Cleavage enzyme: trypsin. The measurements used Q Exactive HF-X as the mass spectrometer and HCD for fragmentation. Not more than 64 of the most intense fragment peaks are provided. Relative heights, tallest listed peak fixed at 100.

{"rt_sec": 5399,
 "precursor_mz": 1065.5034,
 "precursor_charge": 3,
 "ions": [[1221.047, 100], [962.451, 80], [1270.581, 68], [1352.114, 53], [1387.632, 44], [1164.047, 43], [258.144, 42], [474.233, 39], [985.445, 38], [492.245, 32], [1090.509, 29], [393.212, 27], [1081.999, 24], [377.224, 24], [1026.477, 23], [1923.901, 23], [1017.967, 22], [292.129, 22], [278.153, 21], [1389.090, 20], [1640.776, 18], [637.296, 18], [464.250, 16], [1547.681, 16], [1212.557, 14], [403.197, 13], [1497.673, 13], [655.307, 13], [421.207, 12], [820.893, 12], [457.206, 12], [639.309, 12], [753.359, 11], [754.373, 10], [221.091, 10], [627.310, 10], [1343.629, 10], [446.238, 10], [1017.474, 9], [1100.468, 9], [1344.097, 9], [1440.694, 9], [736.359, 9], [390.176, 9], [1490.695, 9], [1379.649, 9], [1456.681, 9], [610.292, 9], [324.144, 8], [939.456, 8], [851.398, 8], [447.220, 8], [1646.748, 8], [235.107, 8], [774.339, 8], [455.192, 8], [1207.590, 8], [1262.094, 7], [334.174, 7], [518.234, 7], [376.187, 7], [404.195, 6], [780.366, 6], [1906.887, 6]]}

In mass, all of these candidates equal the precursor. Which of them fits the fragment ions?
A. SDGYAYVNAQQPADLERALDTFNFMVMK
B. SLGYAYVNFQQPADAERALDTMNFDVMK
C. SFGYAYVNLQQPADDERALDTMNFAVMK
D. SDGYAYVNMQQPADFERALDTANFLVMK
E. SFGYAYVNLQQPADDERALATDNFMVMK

B, namely SLGYAYVNFQQPADAERALDTMNFDVMK. b and y ions that find a matching peak: 5 for A, 24 for B, 11 for C, 2 for D and 14 for E.

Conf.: very high, 99%
Fragment ions: 221.091 = GY internal; 235.107 = YA internal; 258.144 = b3+; 278.153 = y2+; 292.129 = GYA internal; 334.174 = LGY internal; 377.224 = y3+; 390.176 = NFQ internal; 393.212 = a4+; 403.197 = b4-H2O+; 404.195 = FQQ internal; 421.207 = b4+; 455.192 = GYAY internal; 464.250 = a5+; 474.233 = b5-H2O+; 492.245 = b5+; 518.234 = NFQQ internal; 627.310 = a6+; 637.296 = b6-H2O+; 639.309 = y5+; 655.307 = b6+; 736.359 = b7-H2O+; 753.359 = y6+; 754.373 = b7+; 820.893 = y14++; 851.398 = b8-NH3+; 962.451 = y17++; 985.445 = y8+; 1017.474 = y18-H2O++; 1017.967 = y18-NH3++; 1026.477 = y18++; 1081.999 = y19-NH3++; 1090.509 = y19++; 1100.468 = y9+; 1164.047 = y20++; 1212.557 = b22-H2O++; 1221.047 = y21++; 1262.094 = y22-NH3++; 1270.581 = y22++; 1343.629 = b24-NH3++; 1352.114 = b24++; 1387.632 = y24++; 1440.694 = y12+; 1497.673 = y26++; 1640.776 = y14+; 1906.887 = y17-NH3+; 1923.901 = y17+